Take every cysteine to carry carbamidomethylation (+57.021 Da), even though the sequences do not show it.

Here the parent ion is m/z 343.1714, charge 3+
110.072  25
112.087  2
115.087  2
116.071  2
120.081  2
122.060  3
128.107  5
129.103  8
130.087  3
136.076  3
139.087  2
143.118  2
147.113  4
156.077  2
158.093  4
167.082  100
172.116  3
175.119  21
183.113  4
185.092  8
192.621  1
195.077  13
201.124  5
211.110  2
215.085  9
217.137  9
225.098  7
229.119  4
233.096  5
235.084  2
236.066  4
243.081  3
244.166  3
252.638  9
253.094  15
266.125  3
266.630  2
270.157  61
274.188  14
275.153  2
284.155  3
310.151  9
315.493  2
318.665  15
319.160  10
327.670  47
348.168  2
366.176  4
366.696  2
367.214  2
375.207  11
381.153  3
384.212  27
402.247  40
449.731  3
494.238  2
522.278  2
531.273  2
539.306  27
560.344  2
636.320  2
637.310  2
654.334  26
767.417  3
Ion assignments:
m/z 175.12: y1 +R
m/z 274.19: y2 +V
m/z 402.25: y3 +Q
m/z 539.31: y4 +H
m/z 270.16: y4^2+
m/z 654.33: y5 +D
m/z 327.67: y5^2+
m/z 767.42: y6 +L
m/z 384.21: y6^2+
m/z 449.73: y7^2+ +M
m/z 158.09: y1-NH3
m/z 522.28: y4-NH3
m/z 636.32: y5-H2O
m/z 637.31: y5-NH3
m/z 318.67: y5-H2O^2+
m/z 319.16: y5-NH3^2+
m/z 375.21: y6-H2O^2+
m/z 243.08: b2-H2O
m/z 233.10: a2
m/z 201.12: int LD-CO
m/z 225.10: int DH-CO
m/z 229.12: int LD
m/z 253.09: int DH
m/z 266.13: int HQ
m/z 366.18: int LDH
m/z 381.15: int DHQ
m/z 494.24: int LDHQ
m/z 110.07: immonium H
m/z 112.09: immonium R-NH3
Candidate: EMLDHQVR [secure, 99%]
Modifications: none
Molecular formula: C42H70N14O14S
Matched intensity: 63%
Backbone bonds with an ion: 7 of 7
Observed mass: 1026.492 Da
Residues whose order the peaks leave open: none

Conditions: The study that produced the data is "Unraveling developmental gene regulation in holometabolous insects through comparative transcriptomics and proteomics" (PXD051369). Origin (species): Bombyx mori. Recorded for this sample: material: whole animal; time: pupa, day 3 post-pupation; stage: pupa. Digestion was done with trypsin. Tandem mass spectra were obtained on Orbitrap Exploris 480 by means of HCD fragmentation.